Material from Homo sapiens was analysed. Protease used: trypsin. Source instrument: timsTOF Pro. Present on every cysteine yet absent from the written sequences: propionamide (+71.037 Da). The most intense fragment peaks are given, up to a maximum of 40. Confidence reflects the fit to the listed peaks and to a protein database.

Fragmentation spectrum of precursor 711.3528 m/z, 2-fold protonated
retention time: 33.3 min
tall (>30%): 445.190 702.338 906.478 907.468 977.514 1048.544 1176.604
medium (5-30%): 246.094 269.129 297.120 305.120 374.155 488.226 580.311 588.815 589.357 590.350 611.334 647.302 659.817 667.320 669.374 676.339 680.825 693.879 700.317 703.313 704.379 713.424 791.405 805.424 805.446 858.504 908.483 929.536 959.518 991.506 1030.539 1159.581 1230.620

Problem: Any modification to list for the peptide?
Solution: No modification to report.

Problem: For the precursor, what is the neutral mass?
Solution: 1420.691 Da. Working: subtract the proton mass 1.00728 from the m/z, then multiply by 2.

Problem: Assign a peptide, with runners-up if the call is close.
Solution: ACQAATTDSELLK - near certain

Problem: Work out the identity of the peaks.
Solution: 906.478 y8, 1048.544 y10, 702.338 prec-18^2, 977.514 y9, 1176.604 y11, 445.190 b4, 805.424 y7, 704.379 y6, 374.155 b3, 589.357 y5, 700.317 b7-18, 246.094 b2, 667.320 y12-17^2, 1030.539 y10-18, 1159.581 y11-17, 588.815 y11^2, 959.518 y9-18